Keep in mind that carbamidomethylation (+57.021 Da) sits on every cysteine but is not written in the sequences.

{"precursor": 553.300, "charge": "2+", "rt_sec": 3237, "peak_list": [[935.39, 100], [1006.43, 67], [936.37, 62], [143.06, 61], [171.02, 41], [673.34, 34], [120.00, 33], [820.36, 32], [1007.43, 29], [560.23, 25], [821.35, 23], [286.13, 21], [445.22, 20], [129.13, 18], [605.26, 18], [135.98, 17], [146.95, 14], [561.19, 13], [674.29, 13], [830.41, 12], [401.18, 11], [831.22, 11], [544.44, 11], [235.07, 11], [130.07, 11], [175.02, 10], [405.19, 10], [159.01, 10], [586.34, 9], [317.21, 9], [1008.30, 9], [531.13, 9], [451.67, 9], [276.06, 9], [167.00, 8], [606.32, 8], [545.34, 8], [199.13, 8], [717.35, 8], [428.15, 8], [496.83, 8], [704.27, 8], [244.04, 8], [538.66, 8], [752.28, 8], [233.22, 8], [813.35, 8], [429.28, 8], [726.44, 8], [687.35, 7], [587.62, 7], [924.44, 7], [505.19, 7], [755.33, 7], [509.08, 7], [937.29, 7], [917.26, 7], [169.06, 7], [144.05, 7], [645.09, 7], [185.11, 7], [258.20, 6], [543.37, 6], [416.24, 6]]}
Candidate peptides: {"VADFIDQGIK": 0.99}
Mods: none
Share of listed intensity explained: 59%
Backbone bonds with an ion: 8 of 9
Organism: Exaiptasia diaphana
Measured neutral mass: 1104.585 Da
Identified fragments:
935.39	y8
1006.43	y9
936.37	y8 13C
143.06	a2
171.02	b2
673.34	y6
120.00	Imm-F
820.36	y7
1007.43	y9 13C
560.23	y5
286.13	b3
445.22	y4
146.95	y1
674.29	y6 13C
544.44	p-H2O(2+)
405.19	a4
317.21	y3
428.15	y4-NH3
258.20	a3

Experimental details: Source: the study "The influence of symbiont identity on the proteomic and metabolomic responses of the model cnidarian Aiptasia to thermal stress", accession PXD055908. The sample was obtained from Exaiptasia diaphana. Experimental condition: material: host tissue fraction (symbionts removed). Digested with trypsin. For these measurements the instrument was Orbitrap Fusion Lumos and fragmentation was done by HCD. MS2 resolution: low (0.5 m/z tolerance).